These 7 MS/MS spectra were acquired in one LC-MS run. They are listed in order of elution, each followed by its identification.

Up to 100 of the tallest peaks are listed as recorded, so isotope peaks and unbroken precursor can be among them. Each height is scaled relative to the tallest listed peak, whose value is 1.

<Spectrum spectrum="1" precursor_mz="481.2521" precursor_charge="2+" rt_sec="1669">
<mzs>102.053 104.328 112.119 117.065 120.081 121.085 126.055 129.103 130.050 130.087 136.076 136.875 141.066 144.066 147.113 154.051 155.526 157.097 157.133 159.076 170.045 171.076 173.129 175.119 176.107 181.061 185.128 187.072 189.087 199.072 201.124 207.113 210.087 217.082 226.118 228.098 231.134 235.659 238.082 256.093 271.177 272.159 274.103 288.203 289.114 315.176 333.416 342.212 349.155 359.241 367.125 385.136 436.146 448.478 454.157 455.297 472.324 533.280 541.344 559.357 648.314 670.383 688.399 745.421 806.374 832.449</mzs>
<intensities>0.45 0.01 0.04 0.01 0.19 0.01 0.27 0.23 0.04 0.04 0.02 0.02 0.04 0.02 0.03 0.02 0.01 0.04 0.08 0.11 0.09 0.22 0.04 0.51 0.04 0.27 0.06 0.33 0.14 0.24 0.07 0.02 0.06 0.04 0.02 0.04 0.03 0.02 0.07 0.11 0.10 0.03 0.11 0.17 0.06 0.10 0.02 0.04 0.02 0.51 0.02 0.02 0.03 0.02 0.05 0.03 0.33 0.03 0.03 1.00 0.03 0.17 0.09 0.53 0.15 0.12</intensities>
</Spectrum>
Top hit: ESGESLALR (confidence 99%)
Monoisotopic mass: 960.4876 Da; Bond coverage: 8 of 8; Residues whose order the peaks leave open: none
Labelled peaks:
a1	102.053
int(LA-CO)	157.133
int(GE-CO)	159.076
int(SL-CO)	173.129
y1	175.119
int(LA)	185.128
int(GE)	187.072
a2	189.087
b2-H2O	199.072
int(SL)	201.124
b2	217.082
b3-H2O	256.093
y2-NH3	271.177
int(SLA)	272.159
b3	274.103
y2	288.203
y3-NH3	342.212
y3	359.241
b4-H2O	385.136
y4-NH3	455.297
y4	472.324
y5-H2O	541.344
y5	559.357
y6-H2O	670.383
y6	688.399
y7	745.421
y8	832.449

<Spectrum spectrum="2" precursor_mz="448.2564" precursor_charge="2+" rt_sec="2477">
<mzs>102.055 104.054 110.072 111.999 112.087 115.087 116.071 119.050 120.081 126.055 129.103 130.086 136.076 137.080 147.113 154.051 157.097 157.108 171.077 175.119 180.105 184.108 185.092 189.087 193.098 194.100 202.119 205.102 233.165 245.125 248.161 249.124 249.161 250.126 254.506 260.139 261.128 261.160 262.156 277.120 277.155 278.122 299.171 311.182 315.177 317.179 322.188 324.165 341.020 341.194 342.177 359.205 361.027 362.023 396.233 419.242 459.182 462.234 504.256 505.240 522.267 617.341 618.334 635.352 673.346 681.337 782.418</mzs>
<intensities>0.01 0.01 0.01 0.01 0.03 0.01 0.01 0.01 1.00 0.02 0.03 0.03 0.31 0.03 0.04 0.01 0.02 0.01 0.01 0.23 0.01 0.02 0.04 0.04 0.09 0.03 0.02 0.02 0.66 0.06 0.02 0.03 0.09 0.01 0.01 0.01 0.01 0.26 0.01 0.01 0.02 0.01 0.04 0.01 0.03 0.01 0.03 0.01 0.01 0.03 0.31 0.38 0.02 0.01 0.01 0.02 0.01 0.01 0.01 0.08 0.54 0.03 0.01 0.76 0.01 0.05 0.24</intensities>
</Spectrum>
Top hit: LFIYPSR (confidence 99%)
Monoisotopic mass: 894.4963 Da; Bond coverage: 5 of 6; Source protein: Putative phosphate acyltransferase (plsC, S6A200); Residues whose order the peaks leave open: P5-S6
Labelled peaks:
imm R-NH3	112.087
imm F	120.081
imm Y	136.076
imm Y iso1	137.080
int(PS-CO)	157.097
y1-H2O	157.108
y1	175.119
int(PS)	185.092
a2	233.165
y2-NH3	245.125
int(IY-CO)	249.161
b2	261.160
int(IY)	277.155
y3-H2O	341.194
y3-NH3	342.177
y3	359.205
y4-H2O	504.256
y4-NH3	505.240
y4	522.267
y5-H2O	617.341
y5	635.352
y6	782.418

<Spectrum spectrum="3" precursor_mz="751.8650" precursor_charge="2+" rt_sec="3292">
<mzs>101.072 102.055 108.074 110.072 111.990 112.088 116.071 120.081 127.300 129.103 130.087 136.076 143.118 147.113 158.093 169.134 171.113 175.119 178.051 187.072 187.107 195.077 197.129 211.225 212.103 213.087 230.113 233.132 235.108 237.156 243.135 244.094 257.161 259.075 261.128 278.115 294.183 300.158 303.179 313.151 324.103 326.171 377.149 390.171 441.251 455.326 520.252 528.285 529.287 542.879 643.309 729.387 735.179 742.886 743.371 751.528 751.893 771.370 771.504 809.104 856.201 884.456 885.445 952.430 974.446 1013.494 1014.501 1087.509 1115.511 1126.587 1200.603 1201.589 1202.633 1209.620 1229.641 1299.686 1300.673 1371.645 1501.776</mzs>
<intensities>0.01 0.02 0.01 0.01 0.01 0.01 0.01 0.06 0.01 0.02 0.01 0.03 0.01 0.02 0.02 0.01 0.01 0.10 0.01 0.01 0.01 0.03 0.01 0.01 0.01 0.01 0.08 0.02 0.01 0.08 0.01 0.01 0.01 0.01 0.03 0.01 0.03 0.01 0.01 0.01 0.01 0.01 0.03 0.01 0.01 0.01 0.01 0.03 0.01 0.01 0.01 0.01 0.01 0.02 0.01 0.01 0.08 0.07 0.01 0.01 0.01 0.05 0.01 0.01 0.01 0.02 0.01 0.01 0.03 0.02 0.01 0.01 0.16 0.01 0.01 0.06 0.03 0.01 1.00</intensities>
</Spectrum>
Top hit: TQM(ox)LELGADSFFK (confidence 99%)
Monoisotopic mass: 1501.7123 Da; Bond coverage: 10 of 12; Source protein: DNA-binding response regulator (TPE_0270, S6A2K7); Residues whose order the peaks leave open: T1-Q2, G7-A8
Labelled peaks:
imm Q	101.072
imm E	102.055
imm F	120.081
y1-H2O	129.103
y1-NH3	130.087
y1	147.113
b2-H2O	212.103
b2-NH3	213.087
b2	230.113
int(GAD)	244.094
y2	294.183
int(ELG)	300.158
b3-CH4SO	313.151
b3	377.149
int(M(ox)LE)	390.171
y3	441.251
y4	528.285
y4 iso1	529.287
y5	643.309
y7	771.370
y8	884.456
y9	1013.494
y9 iso1	1014.501
y10	1126.587
y11-CH4SO	1209.620

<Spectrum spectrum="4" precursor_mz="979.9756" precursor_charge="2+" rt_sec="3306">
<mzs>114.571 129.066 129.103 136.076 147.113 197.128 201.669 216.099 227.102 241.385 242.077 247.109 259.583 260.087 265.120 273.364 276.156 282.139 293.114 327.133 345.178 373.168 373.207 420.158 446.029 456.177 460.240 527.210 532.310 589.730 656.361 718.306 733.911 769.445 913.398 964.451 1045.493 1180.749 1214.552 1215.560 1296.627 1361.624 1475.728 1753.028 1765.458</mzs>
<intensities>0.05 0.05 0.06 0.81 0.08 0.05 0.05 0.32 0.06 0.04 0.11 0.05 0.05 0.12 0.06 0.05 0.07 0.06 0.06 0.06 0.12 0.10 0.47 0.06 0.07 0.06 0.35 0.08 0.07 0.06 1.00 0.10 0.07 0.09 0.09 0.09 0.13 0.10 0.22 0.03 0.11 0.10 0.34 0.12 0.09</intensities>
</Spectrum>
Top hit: TNYDGLAYYEIPVSPEK (confidence 90%)
Monoisotopic mass: 1957.9309 Da; Bond coverage: 7 of 16; Source protein: Putative RND superfamilyresistance-nodulation-cell division antibiotic:proton (H+) (TPE_2751, S6A2A8); Residues whose order the peaks leave open: T1-N2, Y3-E10, P12-V13
Labelled peaks:
y1-H2O	129.103
imm Y	136.076
y1	147.113
int(PV)	197.128
b2	216.099
int(PE)	227.102
int(YE-CO)	265.120
y2	276.156
int(YE)	293.114
int(YY)	327.133
y3	373.207
int(YYE)	456.177
y4	460.240
int(AYYE)	527.210
y6	656.361
b7-NH3	718.306
y7	769.445

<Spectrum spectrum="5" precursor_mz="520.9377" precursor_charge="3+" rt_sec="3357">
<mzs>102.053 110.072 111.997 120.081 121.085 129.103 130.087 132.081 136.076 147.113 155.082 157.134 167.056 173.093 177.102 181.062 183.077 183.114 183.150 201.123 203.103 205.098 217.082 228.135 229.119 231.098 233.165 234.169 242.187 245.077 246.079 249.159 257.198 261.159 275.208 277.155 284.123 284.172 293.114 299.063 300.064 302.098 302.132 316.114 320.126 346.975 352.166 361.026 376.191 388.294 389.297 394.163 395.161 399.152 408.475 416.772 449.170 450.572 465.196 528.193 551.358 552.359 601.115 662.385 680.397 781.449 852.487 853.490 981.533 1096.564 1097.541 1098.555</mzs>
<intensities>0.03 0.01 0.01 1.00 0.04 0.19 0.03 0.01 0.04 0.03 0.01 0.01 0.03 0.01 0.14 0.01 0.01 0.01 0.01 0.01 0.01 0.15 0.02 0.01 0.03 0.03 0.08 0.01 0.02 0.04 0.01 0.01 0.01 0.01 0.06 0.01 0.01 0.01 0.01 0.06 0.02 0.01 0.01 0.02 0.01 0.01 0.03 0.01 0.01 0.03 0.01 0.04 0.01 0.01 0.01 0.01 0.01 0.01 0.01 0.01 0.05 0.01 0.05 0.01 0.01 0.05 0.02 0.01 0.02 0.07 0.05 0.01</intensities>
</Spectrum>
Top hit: FGFIDEATEYLKK (confidence 99%)
Monoisotopic mass: 1559.7872 Da; Bond coverage: 11 of 12; Source protein: Iron-containing alcohol dehydrogenase (TPE_0336, S5ZJU8); Residues whose order the peaks leave open: F1-G2
Labelled peaks:
imm F	120.081
imm F iso1	121.085
y1-H2O	129.103
y1-NH3	130.087
imm Y	136.076
y1	147.113
int(AT-H2O)	155.082
int(AT)	173.093
a2	177.102
int(ID-CO)	201.123
int(TE-CO)	203.103
b2	205.098
int(DE-CO)	217.082
int(ID)	229.119
int(TE)	231.098
int(FI-CO)	233.165
int(FI-CO) iso1	234.169
int(LK)	242.187
int(DE)	245.077
int(DE) iso1	246.079
int(YL-CO)	249.159
y2-H2O	257.198
int(FI)	261.159
y2	275.208
int(YL)	277.155
int(EY)	293.114
int(DEA)	316.114
b3	352.166
int(FID)	376.191
y3	388.294
y3 iso1	389.297
int(TEY)	394.163
y4	551.358
y4 iso1	552.359
y5-H2O	662.385
y5	680.397
y6	781.449
y7	852.487
y7 iso1	853.490
y8	981.533
y9	1096.564

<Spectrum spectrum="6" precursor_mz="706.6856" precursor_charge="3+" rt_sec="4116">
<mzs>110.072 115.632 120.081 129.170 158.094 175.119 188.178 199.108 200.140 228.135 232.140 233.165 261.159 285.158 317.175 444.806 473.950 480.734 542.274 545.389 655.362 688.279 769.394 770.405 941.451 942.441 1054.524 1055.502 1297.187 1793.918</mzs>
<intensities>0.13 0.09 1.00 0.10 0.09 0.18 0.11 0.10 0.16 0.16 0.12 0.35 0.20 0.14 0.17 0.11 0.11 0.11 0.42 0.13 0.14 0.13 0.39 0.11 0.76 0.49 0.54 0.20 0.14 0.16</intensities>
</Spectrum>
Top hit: FIGTDSC(cam)ALVLGDNIFYGR (confidence 90%)
Monoisotopic mass: 2117.0252 Da; Bond coverage: 8 of 18; Source protein: Glucose-1-phosphate thymidylyltransferase (rfbA, S6A2J2); Residues whose order the peaks leave open: F1-I2, G3-V10, G12-D13, F16-Y17
Labelled peaks:
imm F	120.081
y1-NH3	158.094
y1	175.119
int(NI-CO)	200.140
int(NI)	228.135
y2	232.140
a2	233.165
b2	261.159
y4	542.274
y5	655.362
y6	769.394
y8	941.451
y9	1054.524

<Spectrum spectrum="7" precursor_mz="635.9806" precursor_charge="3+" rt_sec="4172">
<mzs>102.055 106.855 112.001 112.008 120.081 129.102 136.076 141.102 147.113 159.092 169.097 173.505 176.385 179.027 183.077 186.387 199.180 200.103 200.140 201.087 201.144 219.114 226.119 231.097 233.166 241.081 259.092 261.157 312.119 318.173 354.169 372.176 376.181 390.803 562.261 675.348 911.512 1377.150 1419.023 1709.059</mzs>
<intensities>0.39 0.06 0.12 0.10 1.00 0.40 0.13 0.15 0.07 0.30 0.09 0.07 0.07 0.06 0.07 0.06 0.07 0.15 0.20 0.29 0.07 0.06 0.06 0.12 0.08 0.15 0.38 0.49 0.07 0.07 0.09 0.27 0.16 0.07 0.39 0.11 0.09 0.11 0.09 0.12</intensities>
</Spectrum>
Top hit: EELIAQAEEAFLWDNK (confidence 90%)
Monoisotopic mass: 1904.9156 Da; Bond coverage: 7 of 15; Source protein: D-alanine--D-alanine ligase (ddl, S5ZV66); Residues whose order the peaks leave open: I4-F11
Labelled peaks:
a1	102.055
imm F	120.081
y1-H2O	129.102
y1	147.113
imm W	159.092
int(AE-H2O)	183.077
int(AQ)	200.103
int(AE)	201.087
int(AF)	219.114
a2	231.097
b2-H2O	241.081
b2	259.092
y2	261.157
b3-H2O	354.169
b3	372.176
y3	376.181
y4	562.261
y5	675.348

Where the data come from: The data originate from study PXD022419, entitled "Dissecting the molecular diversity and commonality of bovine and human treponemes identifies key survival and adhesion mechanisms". Recorded for this sample: organism: Treponema pedis; material: cell pellet. Digest: trypsin. Instrument of acquisition: Q Exactive.